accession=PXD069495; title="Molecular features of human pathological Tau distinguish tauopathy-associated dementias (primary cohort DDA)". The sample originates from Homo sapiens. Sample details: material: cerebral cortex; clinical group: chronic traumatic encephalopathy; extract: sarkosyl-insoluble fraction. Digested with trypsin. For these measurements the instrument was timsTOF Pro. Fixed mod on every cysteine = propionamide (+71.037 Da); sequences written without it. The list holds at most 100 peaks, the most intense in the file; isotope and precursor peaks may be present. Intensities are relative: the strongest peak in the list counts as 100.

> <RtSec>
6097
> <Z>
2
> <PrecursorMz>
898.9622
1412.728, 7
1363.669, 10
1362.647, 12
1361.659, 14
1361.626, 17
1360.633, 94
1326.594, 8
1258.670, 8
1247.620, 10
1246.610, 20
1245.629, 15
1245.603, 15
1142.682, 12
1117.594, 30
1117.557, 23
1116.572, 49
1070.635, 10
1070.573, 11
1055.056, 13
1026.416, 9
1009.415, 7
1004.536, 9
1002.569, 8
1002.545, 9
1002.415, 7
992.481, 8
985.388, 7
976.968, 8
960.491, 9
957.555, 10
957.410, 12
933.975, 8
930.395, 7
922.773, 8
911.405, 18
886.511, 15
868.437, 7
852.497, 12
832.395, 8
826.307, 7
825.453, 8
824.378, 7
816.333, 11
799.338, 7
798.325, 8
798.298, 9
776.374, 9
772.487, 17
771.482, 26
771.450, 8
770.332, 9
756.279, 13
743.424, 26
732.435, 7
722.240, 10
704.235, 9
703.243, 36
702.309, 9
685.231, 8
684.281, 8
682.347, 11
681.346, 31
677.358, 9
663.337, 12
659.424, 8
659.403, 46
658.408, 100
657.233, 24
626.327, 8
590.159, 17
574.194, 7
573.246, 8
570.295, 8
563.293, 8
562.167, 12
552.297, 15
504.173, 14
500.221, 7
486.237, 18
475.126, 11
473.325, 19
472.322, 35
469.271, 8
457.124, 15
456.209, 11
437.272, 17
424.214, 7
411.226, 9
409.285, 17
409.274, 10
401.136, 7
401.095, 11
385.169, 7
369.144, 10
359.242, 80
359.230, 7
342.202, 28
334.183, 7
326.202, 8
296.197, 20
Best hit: [Glu->pyro-Glu]-EVLLDEDDDLWIALR, probability 60% or other, probability 40%
Precursor neutral mass: 1795.910 Da
Assigned peaks: y5 = 658.408, y11 = 1360.633, y3 = 359.242, y9 = 1116.572, y4 = 472.322, b6 = 681.346, LLD internal = 342.202, y6 = 771.482, y10 M+1 = 1246.610, a3 = 296.197, y4 M+1 = 473.325, b8 = 911.405, y6 M+1 = 772.487, y11 M+1 = 1361.626, b4 = 437.272, y7 = 886.511, y10 = 1245.603, b5 = 552.297, b6-H2O = 663.337, DEDD internal = 475.126, b6 M+1 = 682.347, y10 M+2 = 1247.620, b9 = 1026.416